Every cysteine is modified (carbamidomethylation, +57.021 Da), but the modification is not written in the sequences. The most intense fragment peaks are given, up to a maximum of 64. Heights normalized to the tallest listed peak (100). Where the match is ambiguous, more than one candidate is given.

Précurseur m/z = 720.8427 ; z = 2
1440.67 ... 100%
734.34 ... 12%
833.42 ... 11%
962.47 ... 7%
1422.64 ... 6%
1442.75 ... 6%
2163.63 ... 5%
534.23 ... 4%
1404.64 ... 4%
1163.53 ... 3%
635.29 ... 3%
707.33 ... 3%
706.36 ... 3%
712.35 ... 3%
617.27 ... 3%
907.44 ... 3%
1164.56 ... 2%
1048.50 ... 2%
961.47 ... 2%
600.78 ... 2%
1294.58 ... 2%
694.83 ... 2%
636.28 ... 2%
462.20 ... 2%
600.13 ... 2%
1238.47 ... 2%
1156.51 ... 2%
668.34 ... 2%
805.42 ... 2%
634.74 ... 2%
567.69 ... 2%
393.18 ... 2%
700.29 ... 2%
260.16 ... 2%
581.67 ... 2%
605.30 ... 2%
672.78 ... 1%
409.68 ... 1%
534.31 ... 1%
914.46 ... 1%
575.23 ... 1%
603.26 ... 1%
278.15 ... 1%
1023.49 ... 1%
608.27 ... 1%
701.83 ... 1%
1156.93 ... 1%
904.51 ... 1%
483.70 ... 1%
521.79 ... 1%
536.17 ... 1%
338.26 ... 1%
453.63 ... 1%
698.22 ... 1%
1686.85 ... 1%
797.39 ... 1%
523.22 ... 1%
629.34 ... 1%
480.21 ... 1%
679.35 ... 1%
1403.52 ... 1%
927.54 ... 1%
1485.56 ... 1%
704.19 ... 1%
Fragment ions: 278.15 y2 +MK, 393.18 y3 +D, 480.21 y4 +S, 608.27 y5 +Q, 707.33 y6 +V, 907.44 y8 +TV, 534.23 b4, 635.29 b5 +T, 734.34 b6 +V, 833.42 b7 +V, 961.47 b8 +Q, 1048.50 b9 +S, 1163.53 b10 +D, 1294.58 b11 +M, 462.20 y4-H2O, 617.27 b5-H2O, 706.36 a6, 805.42 a7, 1440.67 prec
Candidate: RFDDTVVQSDMK - confident, 99%
Mass error: -0.4 ppm; Explained intensity: 64%; Bond coverage: 8 of 11; Order taken from the database: R1-D4

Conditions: The protease here was trypsin. Instrument of acquisition: timsTOF Pro.